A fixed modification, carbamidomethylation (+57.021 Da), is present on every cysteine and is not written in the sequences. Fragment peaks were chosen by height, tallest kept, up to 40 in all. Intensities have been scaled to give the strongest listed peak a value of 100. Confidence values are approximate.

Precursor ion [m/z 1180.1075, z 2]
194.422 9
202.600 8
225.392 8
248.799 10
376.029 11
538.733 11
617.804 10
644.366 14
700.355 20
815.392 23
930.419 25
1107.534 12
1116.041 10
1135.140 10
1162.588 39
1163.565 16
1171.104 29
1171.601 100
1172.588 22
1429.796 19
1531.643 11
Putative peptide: [Gln->pyro-Glu]-QRRPLRPQVVTDDDGQAPEAK - about even, 60%
Measured neutral mass: 2358.200 Da
Interpreted peaks: 700.36 [y(7)] | 815.39 [y(8)] | 930.42 [y(9)] | 1171.10 [precursor-H2O++] | 1171.60 [precursor-NH3++] | 1429.80 [b(12)]

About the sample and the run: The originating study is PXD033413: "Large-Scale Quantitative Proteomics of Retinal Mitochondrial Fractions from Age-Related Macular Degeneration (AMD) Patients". The sample material stems from Homo sapiens. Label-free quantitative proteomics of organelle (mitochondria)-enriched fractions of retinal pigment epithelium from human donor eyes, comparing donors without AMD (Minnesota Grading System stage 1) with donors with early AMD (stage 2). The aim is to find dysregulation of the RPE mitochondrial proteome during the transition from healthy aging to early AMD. Sample details: material: retinal pigment epithelium, organelle-enriched fraction; clinical group: no AMD (Minnesota Grading System stage 1). Digest: trypsin. The data come from Orbitrap Fusion Lumos.